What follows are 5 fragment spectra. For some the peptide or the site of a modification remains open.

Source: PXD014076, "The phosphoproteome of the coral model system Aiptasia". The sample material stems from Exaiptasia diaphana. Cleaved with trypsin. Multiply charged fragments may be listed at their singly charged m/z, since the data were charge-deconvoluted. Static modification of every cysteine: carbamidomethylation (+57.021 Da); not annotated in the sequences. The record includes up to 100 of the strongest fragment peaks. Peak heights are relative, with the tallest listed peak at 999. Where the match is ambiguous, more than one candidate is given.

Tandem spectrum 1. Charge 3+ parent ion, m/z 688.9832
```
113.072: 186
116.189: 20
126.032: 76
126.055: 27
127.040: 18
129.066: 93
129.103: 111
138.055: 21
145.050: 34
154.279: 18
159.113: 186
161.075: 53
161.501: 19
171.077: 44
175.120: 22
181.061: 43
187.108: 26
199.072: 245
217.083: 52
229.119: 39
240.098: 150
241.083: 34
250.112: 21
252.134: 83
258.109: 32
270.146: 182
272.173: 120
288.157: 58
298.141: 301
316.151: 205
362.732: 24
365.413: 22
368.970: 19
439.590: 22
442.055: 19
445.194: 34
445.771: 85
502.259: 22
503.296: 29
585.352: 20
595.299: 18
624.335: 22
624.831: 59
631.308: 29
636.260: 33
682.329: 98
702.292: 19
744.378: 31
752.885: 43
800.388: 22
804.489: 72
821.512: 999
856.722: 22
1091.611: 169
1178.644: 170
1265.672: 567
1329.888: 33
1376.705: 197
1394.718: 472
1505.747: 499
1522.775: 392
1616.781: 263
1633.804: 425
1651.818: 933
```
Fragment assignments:
mz,ion
821.512,y7
1651.818,y15-H3PO4
1265.672,y12-H3PO4
1394.718,y13-H3PO4
1522.775,y14-H3PO4
298.141,b3-H2O
199.072,b2-H2O
316.151,b3
159.113,internal SV-CO
1178.644,y11-H3PO4
1091.611,y10-H3PO4
240.098,internal EQ-H2O
272.173,y2
682.329,y12++
445.771,y8-H3PO4++
804.489,y7-NH3
288.157,a3
217.083,b2
229.119,internal VE
445.194,b4
258.109,internal EQ
187.108,internal SV
362.732,y6++
175.120,y1
702.292,b6
595.299,y10++
ID: [Acetyl]-SSVEQESSSNS[Phospho]PPAKRPR
Confidence: very high, 98%

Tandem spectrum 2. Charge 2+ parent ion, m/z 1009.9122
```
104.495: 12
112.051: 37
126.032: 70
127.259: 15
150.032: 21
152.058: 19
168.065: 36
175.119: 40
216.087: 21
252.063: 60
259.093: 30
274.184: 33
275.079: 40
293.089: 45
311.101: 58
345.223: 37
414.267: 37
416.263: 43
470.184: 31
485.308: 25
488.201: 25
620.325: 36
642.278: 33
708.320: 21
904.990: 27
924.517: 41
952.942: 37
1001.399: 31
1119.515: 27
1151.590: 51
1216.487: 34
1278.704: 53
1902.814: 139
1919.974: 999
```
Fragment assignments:
mz,ion
416.263,y4
175.119,y1
345.223,y3
620.325,y6
1216.487,y11
274.184,y2
1001.399,precursor-NH3++
470.184,b4-H2O
488.201,b4
ID: QTEEWETQS[Phospho]EAGM[Oxidation]AAVR
Confidence: moderate, 65%
Close rivals: QTEEWET[Phospho]QSEAGM[Oxidation]AAVR (very low, 25%)

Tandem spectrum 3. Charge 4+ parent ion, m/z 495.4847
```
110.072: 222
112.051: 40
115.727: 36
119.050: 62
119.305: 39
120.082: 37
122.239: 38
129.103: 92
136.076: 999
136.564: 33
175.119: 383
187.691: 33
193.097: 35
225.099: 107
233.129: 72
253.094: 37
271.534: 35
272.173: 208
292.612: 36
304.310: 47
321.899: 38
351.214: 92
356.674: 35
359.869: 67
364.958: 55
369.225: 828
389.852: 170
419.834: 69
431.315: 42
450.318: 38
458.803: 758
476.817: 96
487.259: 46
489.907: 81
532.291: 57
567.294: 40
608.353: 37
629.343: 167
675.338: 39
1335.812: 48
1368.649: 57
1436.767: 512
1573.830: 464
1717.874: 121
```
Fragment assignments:
mz,ion
136.076,Imm-Y
369.225,y3
1436.767,y12-H3PO4
1573.830,y13-H3PO4
175.119,y1
110.072,Imm-H
272.173,y2
629.343,y5
1717.874,y15-H3PO4
225.099,internal SH
351.214,y3-H2O
532.291,y4
675.338,b12-H3PO4++
608.353,internal PRKEP
253.094,internal HD
193.097,a2
ID: YGSHDS[Phospho]LPRKEPYPPR
Confidence: high, 90%
Close rivals: YGS[Phospho]HDSLPRKEPYPPR (very low, 5%)

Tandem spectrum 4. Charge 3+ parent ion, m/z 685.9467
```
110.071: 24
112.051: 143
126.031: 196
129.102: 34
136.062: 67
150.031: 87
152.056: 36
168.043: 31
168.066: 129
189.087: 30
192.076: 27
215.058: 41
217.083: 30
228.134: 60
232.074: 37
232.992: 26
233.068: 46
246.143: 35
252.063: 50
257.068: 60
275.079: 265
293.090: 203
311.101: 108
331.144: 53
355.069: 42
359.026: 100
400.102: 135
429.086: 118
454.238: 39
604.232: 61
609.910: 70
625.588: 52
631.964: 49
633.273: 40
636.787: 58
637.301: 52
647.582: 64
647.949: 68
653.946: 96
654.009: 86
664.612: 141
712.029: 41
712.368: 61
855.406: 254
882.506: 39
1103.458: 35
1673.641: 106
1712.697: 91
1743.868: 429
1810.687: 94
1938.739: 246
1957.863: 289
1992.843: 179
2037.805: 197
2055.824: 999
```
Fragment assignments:
mz,ion
2055.824,precursor
855.406,b8-H3PO4
1938.739,b16
664.612,precursor-CH4SO+++
1673.641,b14
1810.687,b15
1712.697,b15-H3PO4
228.134,y2-H2O
1103.458,y9
246.143,y2
110.071,Imm-H
ID: TRDAGRES[Phospho]PTM[Oxidation]DMEHQV
Confidence: low, 60%
Close rivals: T[Phospho]RDAGRESPTMDM[Oxidation]EHQV (very low, 15%); T[Phospho]RDAGRESPTM[Oxidation]DMEHQV (very low, 15%)

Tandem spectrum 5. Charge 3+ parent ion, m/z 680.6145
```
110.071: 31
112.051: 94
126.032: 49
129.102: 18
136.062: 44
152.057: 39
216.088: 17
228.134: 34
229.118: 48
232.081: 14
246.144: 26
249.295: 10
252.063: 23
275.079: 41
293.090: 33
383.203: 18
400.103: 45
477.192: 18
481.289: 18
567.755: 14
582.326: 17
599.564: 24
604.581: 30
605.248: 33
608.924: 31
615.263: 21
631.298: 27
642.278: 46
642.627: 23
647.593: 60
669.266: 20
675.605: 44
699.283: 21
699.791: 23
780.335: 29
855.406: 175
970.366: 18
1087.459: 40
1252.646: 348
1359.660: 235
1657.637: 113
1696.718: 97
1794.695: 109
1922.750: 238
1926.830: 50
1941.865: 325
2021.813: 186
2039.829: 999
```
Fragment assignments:
mz,ion
2039.829,precursor
1922.750,b16
855.406,b8-H3PO4
1657.637,b14
1794.695,b15
1696.718,b15-H3PO4
229.118,y2-NH3
1087.459,y9
228.134,y2-H2O
110.071,Imm-H
780.335,b14-H3PO4++
246.144,y2
699.791,b12++ 13C
699.283,b12++
383.203,y3
477.192,b8++
ID: TRDAGRES[Phospho]PTMDMEHQV
Confidence: moderate, 75%
Close rivals: T[Phospho]RDAGRESPTMDMEHQV (very low, 15%)